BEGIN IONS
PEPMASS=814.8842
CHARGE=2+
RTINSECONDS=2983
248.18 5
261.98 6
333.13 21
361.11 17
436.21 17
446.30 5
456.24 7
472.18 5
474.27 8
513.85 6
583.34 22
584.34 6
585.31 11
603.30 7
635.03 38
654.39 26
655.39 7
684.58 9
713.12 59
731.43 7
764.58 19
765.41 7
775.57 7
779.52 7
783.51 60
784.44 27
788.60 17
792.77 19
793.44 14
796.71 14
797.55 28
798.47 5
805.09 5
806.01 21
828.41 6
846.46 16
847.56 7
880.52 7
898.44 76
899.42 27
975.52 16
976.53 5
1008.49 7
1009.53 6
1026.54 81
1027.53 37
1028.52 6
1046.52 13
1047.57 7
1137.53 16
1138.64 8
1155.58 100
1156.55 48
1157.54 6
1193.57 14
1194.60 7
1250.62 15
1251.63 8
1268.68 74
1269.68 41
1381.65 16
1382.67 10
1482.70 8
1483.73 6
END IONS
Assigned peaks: y2 +TK at 248.18 | y4 +GM at 436.21 | y5 +F at 583.34 | y6 +A at 654.39 | y7 +E at 783.51 | y8 +D at 898.44 | y9 +K at 1026.54 | y9²⁺ at 513.85 | y10 +E at 1155.58 | y11 +I at 1268.68 | y11²⁺ at 635.03 | y12²⁺ +V at 684.58 | y13²⁺ +G at 713.12 | y14²⁺ +C at 764.58 | b3 +TCG at 261.98 | b4 +V at 361.11 | b5 +I at 474.27 | b6 +E at 603.30 | b7 +K at 731.43 | b8 +D at 846.46 | b9 +E at 975.52 | b10 +A at 1046.52 | b11 +F at 1193.57 | b12 +G at 1250.62 | b13 +M at 1381.65 | b14 +T at 1482.70 | y8-H2O at 880.52 | y9-H2O at 1008.49 | y10-H2O at 1137.53 | b5-H2O at 456.24 | b6-H2O at 585.31 | b8-H2O at 828.41 | a4 at 333.13 | a5 at 446.30 | precursor-H2O²⁺ at 806.01 | y5+i at 584.34 | y6+i at 655.39 | y7+i at 784.44 | b8+i at 847.56 | y8+i at 899.42 | b9+i at 976.53 | y9+i at 1027.53 | b10+i at 1047.57 | y10+i at 1156.55 | b11+i at 1194.60 | y11+i at 1269.68 | b13+i at 1382.67 | b14+i at 1483.73
Best hit: TCGVIEKDEAFGMTK
Posterior probability: 0.99
Other candidates: nothing close
PTMs: none
Formula: C69H113N17O24S2
Theoretical neutral mass: 1627.7586 Da
Precursor error: -2.9 ppm
Share of listed intensity explained: 87%
Protein: Aldehyde-alcohol dehydrogenase (adhE1, Q184F6)
Taxon: Clostridioides difficile

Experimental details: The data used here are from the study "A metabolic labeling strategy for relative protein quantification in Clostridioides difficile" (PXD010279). The sample analysed here came from Clostridioides difficile 630. The study establishes 15N metabolic labeling for relative protein quantification in Clostridioides difficile 630Δerm. Cytosolic proteomes of cells grown in complex medium (BHI) and two minimal media (CDMM, CDCM), harvested in late exponential and early stationary phase in biological triplicates, were spiked with a 15N-labelled heavy standard and compared with label-free quantification (NSAF, LFQ). Enzyme: trypsin. Setup: LTQ Orbitrap Velos, CID. Fragment m/z values are accurate only to about 0.5.